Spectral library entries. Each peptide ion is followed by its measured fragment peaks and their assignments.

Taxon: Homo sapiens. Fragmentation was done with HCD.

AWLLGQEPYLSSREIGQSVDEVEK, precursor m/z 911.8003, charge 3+
101.072	5	Q immonium
110.072	13	?
120.081	11	?
129.103	10	y1-H2O
130.066	7	?
130.086	9	y1-NH3
132.081	6	?
136.076	10	Y immonium
147.113	18	y1
159.092	8	W immonium
174.055	5	?
186.088	5	int. GQ
187.087	19	?
195.077	7	?
199.181	9	int. LL-CO
201.124	11	int. LS
212.104	8	?
215.140	6	?
227.174	6	int. LL
229.118	9	int. EV
230.129	18	a2
244.165	17	?
254.149	7	?
258.124	100	b2
276.157	7	y2
312.155	10	?
330.168	7	?
358.209	6	?
371.208	52	b3
484.290	6	b4
504.268	11	y4
600.334	9	?
770.448	7	?
771.421	6	?
781.886	6	y14++
782.391	8	y14++ iso1
805.391	6	y7
841.489	8	?
853.402	5	?
874.731	9	?
875.071	20	?
891.427	8	?
968.488	45	y17++
970.517	11	?
990.491	8	?
1033.009	15	y18++
1044.998	7	?
1054.489	16	?
1088.529	7	y19-NH3++
1097.037	9	y19++
1110.513	6	?
1111.031	6	?
1117.037	6	y20-NH3++
1122.023	6	?
1125.550	70	y20++
1133.585	6	?
1154.037	13	?
1167.574	18	?
1182.091	37	y21++
1220.615	22	b22-H2O++
1238.634	20	y22++
1280.669	6	?
1333.673	5	?
1381.711	10	?
Confidence: 99%

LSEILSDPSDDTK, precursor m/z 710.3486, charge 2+
101.071	3	?
102.055	23	E immonium
110.072	10	?
120.081	9	?
129.102	25	y1-H2O
130.087	5	y1-NH3
136.076	11	?
138.055	3	?
147.113	21	y1
148.061	3	?
159.077	3	?
173.129	13	a2
183.112	21	b2-H2O
185.056	3	?
185.092	3	int. PS
187.072	4	?
197.129	4	?
199.072	13	int. SE-H2O
199.181	5	int. IL-CO
201.124	33	b2
213.088	4	int. DP
215.139	13	int. EI-CO
217.083	16	int. SE
225.123	4	int. EI-H2O
227.176	5	int. IL
229.118	10	?
231.098	3	?
242.149	3	?
243.134	9	int. EI
248.161	13	y2
259.093	4	?
310.178	3	?
312.156	49	b3-H2O
330.166	61	b3
341.144	3	?
363.188	4	y3
415.146	12	int. DPSD
415.254	13	a4
425.241	5	b4-H2O
443.250	31	b4
478.215	4	y4
512.273	3	?
516.204	3	?
556.335	4	b5
564.281	23	?
644.290	4	y6-H2O
647.337	5	?
662.299	100	y6
674.305	3	?
686.831	3	?
713.146	3	?
727.534	3	?
777.324	18	y7
824.394	3	?
846.355	3	y8-H2O
864.358	72	y8
959.439	4	y9-H2O
977.443	58	y9
1030.490	4	?
1090.520	16	y10
1127.550	4	?
1156.828	3	?
1219.576	5	y11
1306.592	13	y12
Confidence: 99%

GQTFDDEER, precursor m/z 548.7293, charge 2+
110.071	4	?
120.080	10	F immonium
129.066	13	?
129.102	7	?
141.065	7	?
152.034	9	?
157.060	2	?
158.092	4	a2
166.060	2	?
169.060	33	b2-NH3
175.118	14	y1
185.055	2	?
186.087	46	b2
202.081	7	?
203.117	4	?
213.086	2	?
221.127	8	int. TF-CO
224.102	2	?
241.127	2	?
249.122	2	int. TF
251.149	4	?
252.096	5	?
255.018	2	?
269.124	8	b3-H2O
270.107	9	b3-NH3
273.028	2	?
287.134	11	b3
304.161	17	y2
313.021	2	?
314.150	3	?
371.170	12	?
399.165	2	?
405.665	5	y6++
414.244	2	?
415.192	2	y3-H2O
416.184	2	?
433.203	19	y3
447.183	4	y7-H2O++
448.180	2	?
454.969	6	?
464.956	5	?
502.208	7	?
511.212	4	y8-H2O++
511.295	4	?
514.191	2	?
522.208	4	?
522.702	7	?
530.719	2	?
531.210	29	?
539.725	6	parent-H2O++
577.723	3	?
624.757	1	?
625.256	2	?
629.219	2	?
645.255	3	?
646.231	2	y5-NH3
656.758	2	?
657.255	4	?
663.256	68	y5
722.272	2	?
810.322	60	y6
867.349	2	?
893.358	5	y7-H2O
911.371	100	y7
Confidence: 99%